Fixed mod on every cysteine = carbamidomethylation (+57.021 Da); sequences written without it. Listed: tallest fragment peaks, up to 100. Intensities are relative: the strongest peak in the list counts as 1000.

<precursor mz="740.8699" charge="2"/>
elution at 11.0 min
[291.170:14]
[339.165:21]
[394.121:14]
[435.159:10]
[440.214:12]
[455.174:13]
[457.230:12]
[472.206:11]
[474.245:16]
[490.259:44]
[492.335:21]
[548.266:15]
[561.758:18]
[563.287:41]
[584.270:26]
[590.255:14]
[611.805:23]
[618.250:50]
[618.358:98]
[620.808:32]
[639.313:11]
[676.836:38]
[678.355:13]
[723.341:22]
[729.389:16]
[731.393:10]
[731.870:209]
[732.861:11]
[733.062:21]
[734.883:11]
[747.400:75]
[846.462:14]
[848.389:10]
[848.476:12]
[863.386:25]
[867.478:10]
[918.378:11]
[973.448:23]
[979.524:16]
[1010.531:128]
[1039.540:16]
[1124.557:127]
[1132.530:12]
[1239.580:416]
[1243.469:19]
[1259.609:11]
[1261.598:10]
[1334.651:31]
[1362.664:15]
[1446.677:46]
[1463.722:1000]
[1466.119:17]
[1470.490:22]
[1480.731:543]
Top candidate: QIN[Deamidated]DYVEKGTQGK
Estimated probability: 0.99
Mods: deamidation on N3; Mass error: +3.2 ppm; Backbone bonds with an ion: 9 of 12; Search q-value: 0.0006; Protein match: Alpha-1-antitrypsin (SERPINA1, P01009); Location: 180-192; Precursor neutral mass: 1479.725 Da
Annotated peaks: 490.26 (y5+) | 618.36 (y6+) | 747.40 (y7+) | 846.46 (y8+) | 1124.56 (y10+) | 1239.58 (y11+) | 676.84 (y12++) | 472.21 (b4+) | 863.39 (b7+) | 639.31 (b11++) | 729.39 (y7-H2O+) | 1334.65 (y12-H2O+) | 339.17 (b3-H2O+) | 455.17 (b4-NH3+) | 618.25 (b5-NH3+) | 973.45 (b8-H2O+) | 1132.53 (b10-NH3+) | 1259.61 (b11-H2O+) | 731.87 (p-H2O++) | 1480.73 (p+)

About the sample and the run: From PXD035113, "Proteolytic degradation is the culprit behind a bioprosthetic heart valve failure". The sample comes from Homo sapiens. The peptides result from digestion with trypsin. Acquisition instrument: maXis.